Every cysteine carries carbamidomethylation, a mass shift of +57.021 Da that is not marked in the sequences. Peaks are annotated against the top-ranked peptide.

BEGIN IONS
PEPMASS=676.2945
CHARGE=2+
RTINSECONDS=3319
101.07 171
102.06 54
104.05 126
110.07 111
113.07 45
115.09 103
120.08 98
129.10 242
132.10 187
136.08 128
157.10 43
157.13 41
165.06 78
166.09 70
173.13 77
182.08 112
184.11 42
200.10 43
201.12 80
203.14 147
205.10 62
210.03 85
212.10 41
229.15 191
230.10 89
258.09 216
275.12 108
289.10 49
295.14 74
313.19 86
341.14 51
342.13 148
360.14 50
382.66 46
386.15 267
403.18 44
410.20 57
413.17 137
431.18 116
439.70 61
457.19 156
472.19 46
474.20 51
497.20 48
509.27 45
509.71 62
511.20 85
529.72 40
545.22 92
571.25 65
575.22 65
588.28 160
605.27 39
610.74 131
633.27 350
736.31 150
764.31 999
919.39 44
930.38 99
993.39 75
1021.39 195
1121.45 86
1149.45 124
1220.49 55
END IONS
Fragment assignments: y(1) 132.10, y(2) 203.14, y(5) 588.28, b(3) 403.18, b(5) 633.27, b(6) 764.31, b(6)^2+ 382.66, b(7)^2+ 431.18, b(8) 1021.39, b(8)^2+ 511.20, b(9) 1149.45, b(9)^2+ 575.22, b(10) 1220.49, b(10)^2+ 610.74, y(3)-H2O 313.19, y(4)-NH3 474.20, y(5)-NH3 571.25, b(3)-NH3 386.15, a(5) 605.27, a(6) 736.31, a(8) 993.39, a(9) 1121.45, internal-QA 200.10, internal-PC-CO 230.10, internal-PC 258.09, internal-CQ 289.10, internal-CQA 360.14, internal-PCQA 457.19, imm Q 101.07, imm E 102.06, imm M 104.05
Peptide: MDRTEMPCQAL 0.99
Mods: only the fixed ones; Monoisotopic mass: 1350.5730 Da; Precursor mass error: +1.0 ppm; Intensity explained: 62%; Backbone bonds with an ion: 7 of 10; Taxon: Homo sapiens; Neutral mass: 1350.574 Da

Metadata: The sample comes from Homo sapiens. Sample conditions: material: prefrontal cortex, sarkosyl-insoluble filament extract; clinical group: FTLD-TDP type C; extract: sarkosyl-insoluble, chymotrypsin digest; fraction: 1. Protease used: chymotrypsin. How were the spectra acquired? On Q Exactive Plus, using HCD.